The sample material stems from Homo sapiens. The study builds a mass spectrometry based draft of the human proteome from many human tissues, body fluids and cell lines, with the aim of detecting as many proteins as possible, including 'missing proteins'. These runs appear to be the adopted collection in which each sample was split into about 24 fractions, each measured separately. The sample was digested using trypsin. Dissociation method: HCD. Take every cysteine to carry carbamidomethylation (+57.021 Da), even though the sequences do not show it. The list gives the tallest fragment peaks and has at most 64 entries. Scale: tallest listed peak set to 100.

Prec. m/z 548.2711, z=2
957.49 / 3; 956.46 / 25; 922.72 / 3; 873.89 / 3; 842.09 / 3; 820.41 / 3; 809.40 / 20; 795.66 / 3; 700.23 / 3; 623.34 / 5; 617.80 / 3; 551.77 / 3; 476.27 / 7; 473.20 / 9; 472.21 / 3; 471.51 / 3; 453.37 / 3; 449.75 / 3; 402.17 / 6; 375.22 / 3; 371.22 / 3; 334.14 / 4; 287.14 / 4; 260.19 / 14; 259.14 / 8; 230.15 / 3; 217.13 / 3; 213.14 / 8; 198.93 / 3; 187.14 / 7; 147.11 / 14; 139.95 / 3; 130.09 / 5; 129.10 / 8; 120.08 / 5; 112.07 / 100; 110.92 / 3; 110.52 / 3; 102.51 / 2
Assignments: y1 147.11, y2 260.19, y3 375.22, y4 476.27, y5 623.34, y7 809.40, y8 956.46, b2 287.14, b3 402.17, b4 473.20, y1-H2O 129.10, y1-NH3 130.09, a1 112.07, a2 259.14, int. FDA 334.14, Imm-F 120.08
Peptide candidates:
1. [Acetyl]-PFDAFTDLK (99%)
Modified residues: acetylation on the N-terminus
Molecular formula: C52H74N10O16
Calculated monoisotopic mass: 1094.5284 Da
Share of listed intensity explained: 76%
Organism: Homo sapiens
Observed mass: 1094.528 Da
Order taken from the database: none